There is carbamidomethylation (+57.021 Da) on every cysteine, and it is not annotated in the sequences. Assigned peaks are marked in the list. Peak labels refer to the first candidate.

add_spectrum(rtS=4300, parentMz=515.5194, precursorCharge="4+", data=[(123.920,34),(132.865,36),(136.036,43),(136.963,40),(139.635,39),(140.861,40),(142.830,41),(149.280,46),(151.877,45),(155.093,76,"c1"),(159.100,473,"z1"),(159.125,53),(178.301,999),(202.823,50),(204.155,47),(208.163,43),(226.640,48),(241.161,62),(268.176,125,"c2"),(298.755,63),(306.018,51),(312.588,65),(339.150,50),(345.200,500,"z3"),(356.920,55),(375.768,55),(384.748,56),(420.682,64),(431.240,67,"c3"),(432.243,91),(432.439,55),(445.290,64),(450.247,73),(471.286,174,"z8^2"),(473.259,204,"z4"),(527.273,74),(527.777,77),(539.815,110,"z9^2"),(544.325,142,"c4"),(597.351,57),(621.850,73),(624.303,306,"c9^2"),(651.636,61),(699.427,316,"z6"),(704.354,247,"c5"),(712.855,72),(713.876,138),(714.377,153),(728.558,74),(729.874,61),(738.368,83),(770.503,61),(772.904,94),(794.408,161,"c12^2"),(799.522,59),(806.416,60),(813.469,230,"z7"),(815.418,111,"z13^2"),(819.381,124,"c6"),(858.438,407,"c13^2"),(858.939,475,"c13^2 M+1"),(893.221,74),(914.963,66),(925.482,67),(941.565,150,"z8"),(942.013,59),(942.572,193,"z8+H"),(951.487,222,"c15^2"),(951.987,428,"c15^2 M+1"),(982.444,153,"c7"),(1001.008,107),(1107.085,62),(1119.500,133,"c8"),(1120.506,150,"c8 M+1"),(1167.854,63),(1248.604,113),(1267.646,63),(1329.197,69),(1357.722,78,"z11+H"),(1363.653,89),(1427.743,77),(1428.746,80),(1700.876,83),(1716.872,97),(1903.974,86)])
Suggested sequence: HLYICDYHKNLIQSVR - 0.99
PTMs: only the fixed ones; Elemental formula: C92H143N27O25S; Precursor mass error: +0.8 ppm; Matched intensity: 54%; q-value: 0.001; Taxon: Homo sapiens

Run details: This sample is of Homo sapiens origin. Experimental condition: strain: U2OS; material: cells; genotype: HPF1 knockout; treatment: hydrogen peroxide; dose: 2 mM; time: 10 min; extract: whole cell lysate, mono-ADP-ribose peptide enrichment. The protein sample was treated with trypsin for digestion. The fragmentation method was ETD, and the measurements were made on Orbitrap Fusion Lumos.